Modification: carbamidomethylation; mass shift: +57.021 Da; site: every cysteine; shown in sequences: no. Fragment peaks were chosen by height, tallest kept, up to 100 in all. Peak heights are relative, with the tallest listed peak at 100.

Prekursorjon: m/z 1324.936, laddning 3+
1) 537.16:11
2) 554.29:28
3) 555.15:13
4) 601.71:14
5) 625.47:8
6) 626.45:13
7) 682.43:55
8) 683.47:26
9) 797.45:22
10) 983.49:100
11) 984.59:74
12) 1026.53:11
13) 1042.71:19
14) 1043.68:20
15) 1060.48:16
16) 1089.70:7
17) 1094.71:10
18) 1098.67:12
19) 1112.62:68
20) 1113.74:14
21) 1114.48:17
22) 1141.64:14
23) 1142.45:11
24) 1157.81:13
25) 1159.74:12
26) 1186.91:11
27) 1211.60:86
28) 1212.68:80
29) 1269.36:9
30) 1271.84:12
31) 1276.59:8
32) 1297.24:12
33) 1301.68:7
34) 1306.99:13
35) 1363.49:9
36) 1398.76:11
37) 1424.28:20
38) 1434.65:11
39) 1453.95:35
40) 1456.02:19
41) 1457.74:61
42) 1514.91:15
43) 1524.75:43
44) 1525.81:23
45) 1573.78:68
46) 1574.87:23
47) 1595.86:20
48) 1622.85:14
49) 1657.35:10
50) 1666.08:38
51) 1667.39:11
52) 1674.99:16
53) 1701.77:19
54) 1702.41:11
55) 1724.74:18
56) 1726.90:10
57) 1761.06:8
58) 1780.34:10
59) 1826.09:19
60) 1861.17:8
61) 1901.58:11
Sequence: QQEGEASSQDMTAQVTSPSGKTEAAEIVEGEDSAYSVR 90%
Chemical formula: C161H258N46O69S; Cleavages seen: 15 of 37; Protein: Filamin-C (Flnc, Q8VHX6); Position in protein: 2241-2278; Taxon: Mus musculus; Measured neutral mass: 3971.786 Da
Ion assignments: b5-H2O (554.29), b5-H2O isotope (555.15), y6 (682.43), y6 isotope (683.47), y7 (797.45), y9 (983.49), y9 isotope (984.59), b10 (1060.48), y10 (1112.62), y10 isotope (1113.74), y22^2 (1141.64), y11 (1211.60), y11 isotope (1212.68), b13 (1363.49), y13 (1453.95), y29^2 (1514.91), y14 (1524.75), y14 isotope (1525.81), b15-NH3 (1573.78), b15-NH3 isotope (1574.87), y15 (1595.86), y32^2 (1666.08), y33^2 (1701.77), y16 (1724.74)

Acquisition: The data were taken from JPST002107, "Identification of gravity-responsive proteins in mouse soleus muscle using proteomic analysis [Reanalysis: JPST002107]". The origin of the sample is Mus musculus. The sample was digested using trypsin. Which instrument and fragmentation? LTQ Orbitrap Elite and CID. Low-resolution MS/MS; allow 0.5 m/z on fragment masses.